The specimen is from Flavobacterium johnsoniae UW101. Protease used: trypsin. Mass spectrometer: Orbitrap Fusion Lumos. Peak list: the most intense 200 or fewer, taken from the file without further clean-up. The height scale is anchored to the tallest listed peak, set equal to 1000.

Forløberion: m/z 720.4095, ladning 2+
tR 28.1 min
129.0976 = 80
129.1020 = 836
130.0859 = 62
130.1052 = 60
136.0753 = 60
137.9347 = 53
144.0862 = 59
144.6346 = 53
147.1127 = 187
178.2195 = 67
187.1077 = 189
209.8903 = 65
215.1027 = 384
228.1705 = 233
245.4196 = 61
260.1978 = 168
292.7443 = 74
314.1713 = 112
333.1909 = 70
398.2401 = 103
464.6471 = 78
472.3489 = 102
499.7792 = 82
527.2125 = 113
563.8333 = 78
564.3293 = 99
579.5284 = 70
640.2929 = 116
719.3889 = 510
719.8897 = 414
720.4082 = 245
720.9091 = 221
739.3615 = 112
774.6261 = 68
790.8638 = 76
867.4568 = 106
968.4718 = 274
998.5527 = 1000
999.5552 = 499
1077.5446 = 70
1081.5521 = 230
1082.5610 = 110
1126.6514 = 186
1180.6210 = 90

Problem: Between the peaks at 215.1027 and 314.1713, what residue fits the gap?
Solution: The gap comes to 99.0686. The residue that fits is valine (V), residue mass 99.0684.

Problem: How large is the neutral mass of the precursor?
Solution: 1438.804 Da, i.e. (m/z − 1.00728) × 2.

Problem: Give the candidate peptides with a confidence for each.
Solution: DVVKPNEGEIVIK
Match probability: 0.99

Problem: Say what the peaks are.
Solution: 998.5527 y9 | 129.1020 y1-H2O | 999.5552 y9 isotope | 215.1027 b2 | 968.4718 b9 | 720.4082 p++ | 228.1705 int VK | 1081.5521 b10 | 720.9091 p++ isotope | 187.1077 a2 | 147.1127 y1 | 1126.6514 y10 | 260.1978 y2 | 640.2929 int PNEGEI | 527.2125 int PNEGE | 314.1713 b3 | 1082.5610 b10 isotope | 472.3489 y4 | 1180.6210 b11 | 499.7792 y9++ | 130.0859 y1-NH3 | 130.1052 y1-H2O isotope

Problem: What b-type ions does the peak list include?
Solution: b2, b3, b9, b10 and b11.

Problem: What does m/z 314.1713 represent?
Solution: The m/z 314.1713 peak is b3, meaning the first 3 residues (DVV), charge 1+.